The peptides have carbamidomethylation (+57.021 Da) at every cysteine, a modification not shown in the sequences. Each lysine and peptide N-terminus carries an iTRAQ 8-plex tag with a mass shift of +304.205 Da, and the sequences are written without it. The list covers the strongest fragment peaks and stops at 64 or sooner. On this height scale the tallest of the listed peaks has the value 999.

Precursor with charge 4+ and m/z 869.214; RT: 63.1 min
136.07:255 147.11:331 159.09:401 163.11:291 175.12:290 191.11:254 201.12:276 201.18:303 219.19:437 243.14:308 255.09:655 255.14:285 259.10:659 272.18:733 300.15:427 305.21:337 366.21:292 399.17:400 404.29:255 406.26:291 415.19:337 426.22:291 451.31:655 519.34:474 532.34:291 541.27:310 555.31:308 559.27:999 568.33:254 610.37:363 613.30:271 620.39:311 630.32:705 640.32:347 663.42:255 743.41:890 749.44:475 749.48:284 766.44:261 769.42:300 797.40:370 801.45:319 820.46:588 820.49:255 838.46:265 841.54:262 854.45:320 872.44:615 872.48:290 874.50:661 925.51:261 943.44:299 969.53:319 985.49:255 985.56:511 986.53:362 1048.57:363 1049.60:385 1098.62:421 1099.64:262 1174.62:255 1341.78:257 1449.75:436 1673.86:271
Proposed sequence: TLTEALN(deam)SGQEATAQEALELLIELAGTEPR
Confidence in the match: 85%
Not ruled out: none
Modifications: deamidation on N7; Elemental formula: C142[13C]7H249N38[15N]O55; Share of listed intensity explained: 37%; Backbone bonds with an ion: 14 of 29
Labelled peaks:
y1 175.12
y2 272.18
y5 559.27
y6 630.32
y7 743.41
y8 872.44
y10 1098.62
b1 406.26
b2 519.34
b3 620.39
b4 749.44
b5 820.46
b7 1048.57
b11 1449.75
y2-NH3 255.14
y5-H2O 541.27
y6-NH3 613.30
y8-H2O 854.45
b9-H2O 1174.62

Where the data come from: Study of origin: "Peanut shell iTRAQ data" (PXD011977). Material from Arachis hypogaea was analysed. Sample conditions: run type: fraction series; material: shell; extract: high-pH reversed-phase peptide fraction; itraq channels: mixed treatment conditions. Proteolysis was carried out with trypsin. Instrument for these spectra: TripleTOF 5600.